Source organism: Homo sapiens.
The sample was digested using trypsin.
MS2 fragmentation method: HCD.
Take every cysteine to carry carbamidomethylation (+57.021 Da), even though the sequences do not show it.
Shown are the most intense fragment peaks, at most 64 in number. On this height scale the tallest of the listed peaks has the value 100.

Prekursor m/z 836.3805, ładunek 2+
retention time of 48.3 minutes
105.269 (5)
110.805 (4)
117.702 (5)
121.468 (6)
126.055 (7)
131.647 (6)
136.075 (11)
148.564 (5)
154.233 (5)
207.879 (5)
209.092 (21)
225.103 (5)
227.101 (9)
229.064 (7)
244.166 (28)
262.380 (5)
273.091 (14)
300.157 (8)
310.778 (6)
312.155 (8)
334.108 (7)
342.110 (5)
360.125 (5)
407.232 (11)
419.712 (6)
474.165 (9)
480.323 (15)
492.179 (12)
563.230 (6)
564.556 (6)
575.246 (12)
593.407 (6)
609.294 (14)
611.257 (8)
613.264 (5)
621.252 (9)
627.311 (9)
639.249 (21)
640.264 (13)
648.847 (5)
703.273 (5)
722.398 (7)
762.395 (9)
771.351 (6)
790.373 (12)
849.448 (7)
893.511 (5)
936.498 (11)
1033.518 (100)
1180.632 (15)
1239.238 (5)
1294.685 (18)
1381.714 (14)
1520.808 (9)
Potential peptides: {"(+42.01)-M(+15.99)TSNFPVDLSDYPK": "high"}
Monoisotopic mass: 1670.7498 Da; Error: -2.0 ppm; Matched intensity: 44%; Bond coverage: 5 of 13; Organism: Homo sapiens; Neutral mass: 1670.746 Da; Residues whose order the peaks leave open: M1-N4, P6-L9, S10-D11, P13-K14
Fragment matches:
* 244.17 = y2
* 407.23 = y3
* 609.29 = y5
* 1033.52 = y9
* 492.18 = b4
* 639.25 = b5
* 273.09 = b2-H2O
* 360.13 = b3-H2O
* 474.17 = b4-H2O
* 575.25 = b5-CH4SO
* 611.26 = a5
* 312.16 = int PVD
* 136.08 = Imm-Y